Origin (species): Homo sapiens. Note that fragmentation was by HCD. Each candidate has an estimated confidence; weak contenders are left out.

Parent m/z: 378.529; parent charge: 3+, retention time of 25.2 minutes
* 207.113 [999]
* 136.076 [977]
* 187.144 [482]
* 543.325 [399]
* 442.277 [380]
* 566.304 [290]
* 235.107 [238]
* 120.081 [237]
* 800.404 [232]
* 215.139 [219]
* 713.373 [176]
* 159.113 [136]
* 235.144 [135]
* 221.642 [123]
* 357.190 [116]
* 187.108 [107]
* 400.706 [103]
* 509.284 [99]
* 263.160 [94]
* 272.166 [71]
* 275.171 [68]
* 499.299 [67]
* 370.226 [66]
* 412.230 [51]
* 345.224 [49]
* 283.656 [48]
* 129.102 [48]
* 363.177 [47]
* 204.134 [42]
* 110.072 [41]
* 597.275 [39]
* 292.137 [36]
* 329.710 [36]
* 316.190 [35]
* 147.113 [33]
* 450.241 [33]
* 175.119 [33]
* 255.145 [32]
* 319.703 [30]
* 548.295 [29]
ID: AYVSFGPHAGK (very high)
Share of listed intensity explained: 63% | From protein: Large ribosomal subunit protein eL14 (RPL14, P50914) | Species: Homo sapiens | Observed mass: 1132.565 Da
Fragment annotation:
y1 147.113
y2 204.134
y3 275.171
y4 412.230
y5 509.284
y5++ 255.145
y6 566.304
y6++ 283.656
y7 713.373
y7++ 357.190
y8 800.404
y8++ 400.706
y9++ 450.241
b2 235.107
y1-H2O 129.102
y2-NH3 187.108
a2 207.113
int GPH 292.137
int GPHA 363.177
immonium H 110.072
immonium F 120.081
immonium Y 136.076